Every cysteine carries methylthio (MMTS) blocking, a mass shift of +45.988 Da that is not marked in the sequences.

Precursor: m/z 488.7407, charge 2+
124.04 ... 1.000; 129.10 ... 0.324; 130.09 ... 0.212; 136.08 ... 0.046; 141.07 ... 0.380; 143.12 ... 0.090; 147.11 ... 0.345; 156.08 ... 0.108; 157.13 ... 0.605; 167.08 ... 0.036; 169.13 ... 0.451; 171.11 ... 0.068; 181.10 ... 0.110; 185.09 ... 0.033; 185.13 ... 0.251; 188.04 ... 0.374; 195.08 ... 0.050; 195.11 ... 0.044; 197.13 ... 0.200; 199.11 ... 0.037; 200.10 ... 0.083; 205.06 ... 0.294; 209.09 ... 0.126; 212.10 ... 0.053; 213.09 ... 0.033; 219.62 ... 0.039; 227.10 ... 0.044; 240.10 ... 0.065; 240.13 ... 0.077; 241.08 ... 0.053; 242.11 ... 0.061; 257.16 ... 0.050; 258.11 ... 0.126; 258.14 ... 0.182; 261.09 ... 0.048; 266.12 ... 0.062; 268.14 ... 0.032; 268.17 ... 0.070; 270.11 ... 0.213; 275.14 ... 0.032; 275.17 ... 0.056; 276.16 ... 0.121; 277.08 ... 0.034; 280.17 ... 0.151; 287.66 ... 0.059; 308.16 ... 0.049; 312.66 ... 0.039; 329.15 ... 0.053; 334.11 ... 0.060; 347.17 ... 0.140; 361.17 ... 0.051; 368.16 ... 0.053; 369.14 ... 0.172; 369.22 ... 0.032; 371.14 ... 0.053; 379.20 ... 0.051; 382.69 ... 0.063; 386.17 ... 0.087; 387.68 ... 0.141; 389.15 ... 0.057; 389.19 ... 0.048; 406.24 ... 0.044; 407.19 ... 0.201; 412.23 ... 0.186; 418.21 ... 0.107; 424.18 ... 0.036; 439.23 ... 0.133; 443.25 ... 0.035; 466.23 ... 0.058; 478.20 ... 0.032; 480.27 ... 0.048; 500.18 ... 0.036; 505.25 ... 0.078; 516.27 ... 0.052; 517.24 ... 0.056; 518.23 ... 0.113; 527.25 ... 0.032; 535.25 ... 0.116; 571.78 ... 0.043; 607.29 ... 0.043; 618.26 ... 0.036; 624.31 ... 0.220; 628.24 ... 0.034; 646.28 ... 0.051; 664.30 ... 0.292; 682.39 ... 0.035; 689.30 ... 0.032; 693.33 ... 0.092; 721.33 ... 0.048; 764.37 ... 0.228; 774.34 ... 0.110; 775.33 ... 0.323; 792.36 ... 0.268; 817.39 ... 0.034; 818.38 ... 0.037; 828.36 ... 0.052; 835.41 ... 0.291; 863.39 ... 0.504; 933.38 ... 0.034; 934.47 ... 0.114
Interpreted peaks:
147.11 y1 +K
276.16 y2 +E
407.19 y3 +M
535.25 y4 +Q
664.30 y5 +E
792.36 y6 +Q
863.39 y7 +A
185.13 b2 +LA
129.10 y1-H2O
130.09 y1-NH3
258.14 y2-H2O
389.19 y3-H2O
517.24 y4-H2O
518.23 y4-NH3
646.28 y5-H2O
774.34 y6-H2O
775.33 y6-NH3
387.68 y6-H2O 2+
157.13 a2
329.15 int AQE
368.16 int QEQ-H2O
371.14 int EQM-H2O
386.17 int QEQ
389.15 int EQM
Call: LAQEQMEK - confident, 99%
Mods: none
Molecular formula: C40H69N11O15S
Calculated monoisotopic mass: 975.4695 Da
Neutral mass: 975.467 Da
Residues whose order the peaks leave open: none

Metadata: The biological material was derived from Marchantia polymorpha. Enzyme used for proteolysis: trypsin. Instrument: Orbitrap Exploris 480; fragmentation: HCD.